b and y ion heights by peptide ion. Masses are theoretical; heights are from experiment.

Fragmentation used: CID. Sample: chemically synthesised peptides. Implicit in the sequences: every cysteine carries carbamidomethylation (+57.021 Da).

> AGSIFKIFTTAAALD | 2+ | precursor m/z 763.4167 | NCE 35
247.129=34 [y(2)]
318.166=24 [y(3)]
329.182=6 [b(4)]
389.203=29 [y(4)]
460.240=20 [y(5)]
476.250=23 [b(5)]
483.276=1 [b(9)^2]
525.795=1 [y(10)^2]
561.288=36 [y(6)]
569.319=33 [b(11)^2]
599.329=2 [y(11)^2]
604.837=318 [b(12)^2]
640.356=1000 [b(13)^2]
655.871=7 [y(12)^2]
662.336=73 [y(7)]
696.898=279 [b(14)^2]
699.387=13 [y(13)^2]
717.429=83 [b(7)]
809.404=32 [y(8)]
864.498=133 [b(8)]
922.488=22 [y(9)]
965.545=65 [b(9)]
1050.583=16 [y(10)]
1066.593=58 [b(10)]
1137.630=74 [b(11)]
1197.651=17 [y(11)]
1208.667=104 [b(12)]
1279.704=179 [b(13)]
1310.735=1 [y(12)]

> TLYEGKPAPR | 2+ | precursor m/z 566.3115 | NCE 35
175.119=16 [y(1)]
215.139=107 [b(2)]
272.172=46 [y(2)]
284.682=7 [y(5)^2]
313.193=46 [y(6)^2]
343.209=24 [y(3)]
346.684=1 [b(6)^2]
378.202=134 [b(3)]
395.211=6 [b(7)^2]
440.262=1000 [y(4)]
459.246=989 [y(8)^2]
479.256=58 [b(9)^2]
507.245=124 [b(4)]
515.788=112 [y(9)^2]
568.357=2 [y(5)]
625.378=566 [y(6)]
692.361=86 [b(6)]
754.421=354 [y(7)]
789.414=16 [b(7)]
860.451=23 [b(8)]
917.484=486 [y(8)]
957.504=30 [b(9)]
1030.568=1 [y(9)]

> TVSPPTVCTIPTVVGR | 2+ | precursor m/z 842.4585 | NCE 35
288.155=3 [b(3)]
331.209=16 [y(3)]
385.208=3 [b(4)]
430.277=7 [y(4)]
482.261=9 [b(5)]
531.325=3 [y(5)]
551.308=1 [y(10)^2]
583.309=8 [b(6)]
628.378=182 [y(6)]
650.358=31 [y(12)^2]
682.377=47 [b(7)]
698.884=1000 [y(13)^2]
741.462=26 [y(7)]
742.401=515 [y(14)^2]
791.935=3 [y(15)^2]
943.455=7 [b(9)]
1002.540=109 [y(9)]
1056.539=64 [b(10)]
1101.609=18 [y(10)]
1153.592=3 [b(11)]
1202.656=6 [y(11)]
1254.640=4 [b(12)]
1299.709=26 [y(12)]
1353.708=11 [b(13)]
1396.762=13 [y(13)]
1452.777=14 [b(14)]
1483.794=7 [y(14)]
1509.798=4 [b(15)]
1582.862=1 [y(15)]

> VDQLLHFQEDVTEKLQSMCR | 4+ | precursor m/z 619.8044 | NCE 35
175.119=4 [y(1)]
215.103=97 [b(2)]
277.115=12 [y(4)^2]
308.158=7 [y(7)^3]
335.150=14 [y(2)]
341.144=26 [y(5)^2]
343.161=112 [b(3)]
351.172=20 [y(8)^3]
417.878=88 [y(10)^3]
427.232=38 [b(7)^2]
456.220=71 [y(11)^3]
456.245=71 [b(4)]
461.733=80 [y(7)^2]
466.190=73 [y(3)]
491.261=113 [b(8)^2]
499.234=46 [y(12)^3]
526.255=200 [y(8)^2]
541.920=63 [y(13)^3]
553.222=110 [y(4)]
555.783=183 [b(9)^2]
561.618=21 [b(14)^3]
569.329=91 [b(5)]
576.779=1000 [y(9)^2]
590.943=119 [y(14)^3]
599.312=97 [b(15)^3]
626.313=85 [y(10)^2]
636.629=464 [y(15)^3]
662.830=96 [b(11)^2]
674.324=549 [y(16)^3]
681.281=101 [y(5)]
683.826=363 [y(11)^2]
706.388=138 [b(6)]
712.019=435 [y(17)^3]
754.705=1000 [y(18)^3]
777.875=61 [b(13)^2]
793.047=979 [y(19)^3]
794.365=688 [y(6)]
812.377=62 [y(13)^2]
841.923=43 [b(14)^2]
853.457=39 [b(7)]
885.911=98 [y(14)^2]
898.465=30 [b(15)^2]
922.460=17 [y(7)]
954.441=30 [y(15)^2]
962.494=14 [b(16)^2]
981.515=138 [b(8)]
1010.983=11 [y(16)^2]
1051.502=8 [y(8)]
1071.530=42 [b(18)^2]
1110.558=35 [b(9)]
1131.554=3 [y(18)^2]
1151.546=4 [b(19)^2]
1225.585=23 [b(10)]
1251.618=1 [y(10)]
1324.653=4 [b(11)]
1366.645=3 [y(11)]
1425.701=1 [b(12)]
1554.743=3 [b(13)]

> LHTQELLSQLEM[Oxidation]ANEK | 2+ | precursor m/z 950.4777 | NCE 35
276.155=5 [y(2)]
352.198=52 [b(3)]
390.198=80 [y(3)]
461.235=112 [y(4)]
480.257=35 [b(4)]
533.248=3 [y(9)^2]
582.325=5 [b(10)^2]
608.271=235 [y(5)]
609.299=230 [b(5)]
646.846=8 [b(11)^2]
710.853=5 [y(12)^2]
720.364=29 [b(12)^2]
722.383=342 [b(6)]
737.313=286 [y(6)]
812.904=25 [b(14)^2]
825.406=48 [y(14)^2]
835.467=700 [b(7)]
850.398=318 [y(7)]
877.425=251 [b(15)^2]
893.936=222 [y(15)^2]
922.499=216 [b(8)]
978.456=167 [y(8)]
1050.558=241 [b(9)]
1065.488=1000 [y(9)]
1163.642=331 [b(10)]
1178.572=450 [y(10)]
1291.656=308 [y(11)]
1292.684=392 [b(11)]
1420.699=168 [y(12)]
1439.720=158 [b(12)]
1510.757=126 [b(13)]
1548.757=221 [y(13)]
1624.800=69 [b(14)]
1649.805=468 [y(14)]
1753.843=27 [b(15)]

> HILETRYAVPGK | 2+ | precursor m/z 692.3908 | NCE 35
204.134=17 [y(2)]
251.150=94 [b(2)]
301.187=428 [y(3)]
317.682=1 [y(6)^2]
364.234=14 [b(3)]
395.732=1 [y(7)^2]
400.255=68 [y(4)]
446.256=8 [y(8)^2]
457.248=33 [b(7)^2]
471.293=14 [y(5)]
492.767=60 [b(8)^2]
493.277=60 [b(4)]
542.301=86 [b(9)^2]
567.319=16 [y(10)^2]
590.827=48 [b(10)^2]
594.325=12 [b(5)]
619.338=55 [b(11)^2]
623.861=90 [y(11)^2]
634.356=34 [y(6)]
750.426=23 [b(6)]
790.457=9 [y(7)]
891.505=55 [y(8)]
913.489=17 [b(7)]
984.526=80 [b(8)]
1020.547=55 [y(9)]
1083.595=1000 [b(9)]
1133.631=296 [y(10)]
1180.647=3 [b(10)]
1237.669=23 [b(11)]
1246.715=21 [y(11)]

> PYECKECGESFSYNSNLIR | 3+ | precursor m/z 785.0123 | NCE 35
258.169=12 [y(4)^2]
261.123=104 [b(2)]
288.203=91 [y(2)]
390.166=160 [b(3)]
401.287=93 [y(3)]
404.171=6 [b(6)^2]
440.238=152 [y(7)^2]
483.754=77 [y(8)^2]
484.186=67 [b(7)^2]
512.697=39 [b(8)^2]
515.330=171 [y(4)]
550.197=182 [b(4)]
557.288=117 [y(9)^2]
577.218=99 [b(9)^2]
602.362=469 [y(5)]
620.734=204 [b(10)^2]
665.325=103 [y(11)^2]
678.292=117 [b(5)]
694.268=354 [b(11)^2]
716.405=738 [y(6)]
737.784=244 [b(12)^2]
773.851=449 [y(13)^2]
807.334=87 [b(6)]
819.316=78 [b(13)^2]
838.373=65 [y(14)^2]
876.337=221 [b(14)^2]
879.468=627 [y(7)]
902.420=99 [y(15)^2]
919.853=55 [b(15)^2]
966.500=1000 [y(8)]
967.365=520 [b(7)]
976.875=68 [b(16)^2]
1089.959=154 [b(18)^2]
1113.569=247 [y(9)]
1153.429=260 [b(9)]
1200.601=215 [y(10)]
1240.461=73 [b(10)]
1329.643=25 [y(11)]
1386.665=29 [y(12)]
1387.529=54 [b(11)]
1474.561=11 [b(12)]
1546.695=5 [y(13)]
1637.625=9 [b(13)]
1675.738=8 [y(14)]

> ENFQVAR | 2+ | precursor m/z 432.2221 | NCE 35
175.119=191 [y(1)]
237.145=3 [y(4)^2]
244.093=45 [b(2)]
246.156=1000 [y(2)]
310.679=172 [y(5)^2]
345.224=724 [y(3)]
367.701=4 [y(6)^2]
391.161=32 [b(3)]
473.283=277 [y(4)]
519.220=16 [b(4)]
618.288=27 [b(5)]
620.352=152 [y(5)]
689.325=17 [b(6)]
734.394=6 [y(6)]

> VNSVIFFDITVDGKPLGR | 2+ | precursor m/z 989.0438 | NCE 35
301.151=52 [b(3)]
345.224=13 [y(3)]
400.219=33 [b(4)]
442.277=437 [y(4)]
513.303=83 [b(5)]
528.314=39 [y(10)^2]
570.372=63 [y(5)]
627.394=1000 [y(6)]
659.362=36 [y(12)^2]
660.372=72 [b(6)]
732.896=182 [y(13)^2]
742.421=477 [y(7)]
768.409=35 [b(14)^2]
789.438=269 [y(14)^2]
807.440=78 [b(7)]
838.972=168 [y(15)^2]
841.489=305 [y(8)]
873.477=40 [b(16)^2]
882.488=261 [y(16)^2]
901.988=70 [b(17)^2]
922.467=165 [b(8)]
939.510=148 [y(17)^2]
942.537=614 [y(9)]
1035.551=128 [b(9)]
1055.621=498 [y(10)]
1136.599=94 [b(10)]
1170.648=560 [y(11)]
1235.667=66 [b(11)]
1317.716=606 [y(12)]
1350.694=160 [b(12)]
1407.715=16 [b(13)]
1464.785=805 [y(13)]
1535.810=79 [b(14)]
1577.869=273 [y(14)]
1632.863=18 [b(15)]
1676.937=24 [y(15)]
1745.947=33 [b(16)]
1763.969=21 [y(16)]
1802.969=50 [b(17)]

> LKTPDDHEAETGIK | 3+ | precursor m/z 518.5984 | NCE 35
147.113=1 [y(1)]
159.113=1 [y(3)^2]
242.186=113 [b(2)]
260.197=1 [y(2)]
274.158=1 [y(5)^2]
278.160=1 [b(5)^2]
317.218=4 [y(3)]
335.674=1 [b(6)^2]
343.234=34 [b(3)]
374.198=2 [y(7)^2]
404.203=17 [b(7)^2]
418.266=35 [y(4)]
440.287=1 [b(4)]
442.727=60 [y(8)^2]
468.725=29 [b(8)^2]
500.241=220 [y(9)^2]
504.243=16 [b(9)^2]
547.309=10 [y(5)]
555.314=53 [b(5)]
557.754=31 [y(10)^2]
568.765=14 [b(10)^2]
606.281=178 [y(11)^2]
618.346=55 [y(6)]
619.288=19 [b(11)^2]
647.799=129 [b(12)^2]
656.804=1000 [y(12)^2]
670.341=11 [b(6)]
704.341=26 [b(13)^2]
720.852=51 [y(13)^2]
747.388=53 [y(7)]
807.400=2 [b(7)]
884.447=10 [y(8)]
936.442=1 [b(8)]
999.474=8 [y(9)]
1114.501=3 [y(10)]
1136.522=1 [b(10)]
1211.554=2 [y(11)]
1294.591=1 [b(12)]